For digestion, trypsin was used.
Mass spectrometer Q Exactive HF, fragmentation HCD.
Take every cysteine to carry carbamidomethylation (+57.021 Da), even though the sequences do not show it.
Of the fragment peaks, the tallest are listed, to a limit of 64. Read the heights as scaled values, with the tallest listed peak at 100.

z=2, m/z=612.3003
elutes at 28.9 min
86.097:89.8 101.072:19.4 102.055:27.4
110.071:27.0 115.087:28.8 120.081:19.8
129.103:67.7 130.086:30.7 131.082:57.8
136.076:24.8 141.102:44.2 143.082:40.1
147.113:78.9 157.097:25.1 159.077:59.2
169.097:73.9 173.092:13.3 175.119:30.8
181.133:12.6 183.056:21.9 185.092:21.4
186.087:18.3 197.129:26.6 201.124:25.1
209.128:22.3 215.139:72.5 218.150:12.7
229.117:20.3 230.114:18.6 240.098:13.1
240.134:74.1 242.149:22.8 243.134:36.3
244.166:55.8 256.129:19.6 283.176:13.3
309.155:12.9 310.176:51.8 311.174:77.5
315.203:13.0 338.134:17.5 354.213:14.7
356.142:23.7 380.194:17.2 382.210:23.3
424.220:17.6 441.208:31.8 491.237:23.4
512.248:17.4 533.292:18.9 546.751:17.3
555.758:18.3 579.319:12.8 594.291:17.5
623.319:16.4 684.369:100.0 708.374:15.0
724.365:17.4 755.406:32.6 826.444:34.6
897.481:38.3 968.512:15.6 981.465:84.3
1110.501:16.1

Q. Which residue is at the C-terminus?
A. K (lysine).

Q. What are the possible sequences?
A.
1. LEGSEEERFK	98%

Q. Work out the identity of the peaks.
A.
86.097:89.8 [imm(L/I)] 101.072:19.4 [none] 102.055:27.4 [imm(E)]
110.071:27.0 [none] 115.087:28.8 [none] 120.081:19.8 [imm(F)]
129.103:67.7 [y1-H2O] 130.086:30.7 [y1-NH3] 131.082:57.8 [none]
136.076:24.8 [none] 141.102:44.2 [none] 143.082:40.1 [none]
147.113:78.9 [y1] 157.097:25.1 [none] 159.077:59.2 [none]
169.097:73.9 [none] 173.092:13.3 [none] 175.119:30.8 [none]
181.133:12.6 [none] 183.056:21.9 [none] 185.092:21.4 [none]
186.087:18.3 [none] 197.129:26.6 [none] 201.124:25.1 [none]
209.128:22.3 [none] 215.139:72.5 [a2] 218.150:12.7 [none]
229.117:20.3 [none] 230.114:18.6 [none] 240.098:13.1 [none]
240.134:74.1 [none] 242.149:22.8 [none] 243.134:36.3 [b2]
244.166:55.8 [none] 256.129:19.6 [none] 283.176:13.3 [none]
309.155:12.9 [none] 310.176:51.8 [none] 311.174:77.5 [none]
315.203:13.0 [none] 338.134:17.5 [none] 354.213:14.7 [none]
356.142:23.7 [none] 380.194:17.2 [none] 382.210:23.3 [none]
424.220:17.6 [none] 441.208:31.8 [none] 491.237:23.4 [y8++]
512.248:17.4 [none] 533.292:18.9 [none] 546.751:17.3 [y9-H2O++]
555.758:18.3 [y9++] 579.319:12.8 [y4] 594.291:17.5 [none]
623.319:16.4 [none] 684.369:100.0 [none] 708.374:15.0 [y5]
724.365:17.4 [none] 755.406:32.6 [none] 826.444:34.6 [none]
897.481:38.3 [none] 968.512:15.6 [none] 981.465:84.3 [y8]
1110.501:16.1 [y9]

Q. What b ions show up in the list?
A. b2.

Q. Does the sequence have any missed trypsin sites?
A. The peptide has 1, after R8.